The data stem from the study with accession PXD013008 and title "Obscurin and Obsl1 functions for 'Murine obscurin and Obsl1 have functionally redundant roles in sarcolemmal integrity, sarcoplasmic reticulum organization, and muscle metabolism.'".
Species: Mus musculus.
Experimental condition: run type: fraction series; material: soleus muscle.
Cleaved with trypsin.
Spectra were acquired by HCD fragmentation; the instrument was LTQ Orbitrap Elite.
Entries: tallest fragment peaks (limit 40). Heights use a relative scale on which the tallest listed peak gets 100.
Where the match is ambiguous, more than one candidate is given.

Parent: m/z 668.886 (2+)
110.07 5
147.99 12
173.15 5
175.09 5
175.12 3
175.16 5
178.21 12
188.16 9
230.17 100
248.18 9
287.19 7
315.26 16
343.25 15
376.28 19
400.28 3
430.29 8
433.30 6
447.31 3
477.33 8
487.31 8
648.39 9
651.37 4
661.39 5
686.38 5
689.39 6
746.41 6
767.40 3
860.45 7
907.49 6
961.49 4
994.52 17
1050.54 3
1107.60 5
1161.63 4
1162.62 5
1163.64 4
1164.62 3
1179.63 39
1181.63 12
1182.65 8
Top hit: (tmt)-LSGSWGSGK(tmt), very high
Theoretical neutral mass: 1335.7552 Da | Matched intensity: 50% | Bond coverage: 5 of 8 | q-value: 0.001 | Protein's organism: Mus musculus | Neutral mass: 1335.757 Da | Stretches of unproven order: S4-S7
Annotation:
230.17: whole tag
315.26: a(1)
343.25: b(1)
376.28: y(1)
430.29: b(2)
433.30: y(2)
487.31: b(3)
746.41: y(5)-NH3
907.49: y(7)
961.49: b(8)
994.52: y(8)